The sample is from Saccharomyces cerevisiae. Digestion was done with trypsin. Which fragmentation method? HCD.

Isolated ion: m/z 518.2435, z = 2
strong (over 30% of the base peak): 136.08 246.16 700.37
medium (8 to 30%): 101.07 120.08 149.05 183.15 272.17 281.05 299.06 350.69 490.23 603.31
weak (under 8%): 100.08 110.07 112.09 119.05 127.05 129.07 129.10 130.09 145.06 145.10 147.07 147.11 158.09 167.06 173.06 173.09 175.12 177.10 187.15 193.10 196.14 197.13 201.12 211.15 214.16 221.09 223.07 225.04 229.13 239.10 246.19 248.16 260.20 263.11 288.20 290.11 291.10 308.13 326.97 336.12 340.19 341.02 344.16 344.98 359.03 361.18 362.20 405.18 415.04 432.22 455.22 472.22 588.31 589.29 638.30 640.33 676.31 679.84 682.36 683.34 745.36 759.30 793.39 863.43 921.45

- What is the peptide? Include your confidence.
  N(deam)GYPIEDAR [secure]

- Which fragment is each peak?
  * 112.09 = imm. R-NH3
* 136.08 = imm. Y
* 145.06 = a2
* 158.09 = y1-NH3
* 173.06 = b2
* 175.12 = y1
* 183.15 = int(PI-CO)
* 211.15 = int(PI)
* 229.13 = y2-NH3
* 246.16 = y2
* 308.13 = a3
* 336.12 = b3
* 340.19 = int(PIE)
* 344.16 = y3-NH3
* 350.69 = y6++
* 361.18 = y3
* 432.22 = y7++
* 455.22 = int(PIED)
* 472.22 = y4-H2O
* 490.23 = y4
* 603.31 = y5
* 682.36 = y6-H2O
* 683.34 = y6-NH3
* 700.37 = y6
* 863.43 = y7

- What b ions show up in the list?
  b2 and b3.

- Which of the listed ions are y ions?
  y1, y2, y3, y4, y5, y6 and y7.

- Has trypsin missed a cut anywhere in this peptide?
  No, none.

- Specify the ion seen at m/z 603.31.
  At m/z 603.31: y5, corresponding to the last 5 residues (IEDAR), charge 1+.